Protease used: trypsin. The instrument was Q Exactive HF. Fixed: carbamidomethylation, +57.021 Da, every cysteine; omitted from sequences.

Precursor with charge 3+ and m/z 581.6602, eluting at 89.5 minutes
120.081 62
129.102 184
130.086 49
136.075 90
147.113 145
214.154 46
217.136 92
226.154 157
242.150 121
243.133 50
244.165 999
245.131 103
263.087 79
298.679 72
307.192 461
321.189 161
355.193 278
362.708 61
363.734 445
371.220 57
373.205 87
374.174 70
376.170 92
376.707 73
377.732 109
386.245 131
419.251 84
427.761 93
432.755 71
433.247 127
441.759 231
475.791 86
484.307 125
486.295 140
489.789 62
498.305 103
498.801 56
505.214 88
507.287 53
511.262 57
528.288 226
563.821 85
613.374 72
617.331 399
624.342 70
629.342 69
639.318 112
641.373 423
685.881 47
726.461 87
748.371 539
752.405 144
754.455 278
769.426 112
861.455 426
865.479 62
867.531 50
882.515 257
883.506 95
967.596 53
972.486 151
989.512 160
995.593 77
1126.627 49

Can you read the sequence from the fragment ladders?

Since the precursor at m/z 581.6602 has charge 3+, its neutral mass is 1741.959 Da.

y series from the C-terminal end, starting value H2O + H+ (19.018):
y1 147.113: +128.095 = K
y2 244.165: +97.052 = P
y3 373.205: +129.040 = E
y4 486.295: +113.090 = L/I
y5 617.331: +131.036 = M
y6 748.371: +131.040 = M
y7 861.455: +113.084 = L/I
y8 989.512: +128.057 = Q
Between the last y ion and the whole peptide (MH+): 753.45 = an unassigned stretch

The b ladder begins at 1.007 (a proton) and is read from the N-terminus:
b(n) 528.288: +527.281 = an unassigned stretch
b(n) 641.373: +113.085 = L/I
b(n) 754.455: +113.082 = L/I
b(n) 882.515: +128.060 = Q
b(n) 995.593: +113.078 = L/I
b(n) 1126.627: +131.034 = M

From these steps alone: <gap 527.281>LLQLMMLEPK. Leu and Ile weigh the same, so both are written L.

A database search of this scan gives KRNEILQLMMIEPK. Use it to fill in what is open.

- KRNE: calculated 527.282, observed 527.281
The whole peptide comes to 1741.958 Da, against 1741.959 measured.

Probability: 99%
Labelled peaks: 147.113 (y1), 244.165 (y2), 373.205 (y3), 486.295 (y4), 617.331 (y5), 748.371 (y6), 861.455 (y7), 989.512 (y8), 528.288 (b4), 641.373 (b5), 321.189 (b5++), 754.455 (b6), 377.732 (b6++), 882.515 (b7), 441.759 (b7++), 995.593 (b8), 498.305 (b8++), 1126.627 (b9), 563.821 (b9++), 629.342 (b10++), 685.881 (b11++), 129.102 (y1-H2O), 130.086 (y1-NH3), 226.154 (y2-H2O), 355.193 (y3-H2O), 972.486 (y8-NH3), 511.262 (b4-NH3), 624.342 (b5-NH3), 865.479 (b7-NH3), 432.755 (b7-H2O++), 433.247 (b7-NH3++), 489.789 (b8-NH3++), 613.374 (a5), 726.461 (a6), 967.596 (a8), 214.154 (LQ-CO internal), 217.136 (LM-CO internal), 242.150 (LQ internal), 243.133 (EI internal), 245.131 (LM internal), 263.087 (MM internal), 374.174 (MIE internal), 376.170 (LMM internal), 505.214 (MMIE internal)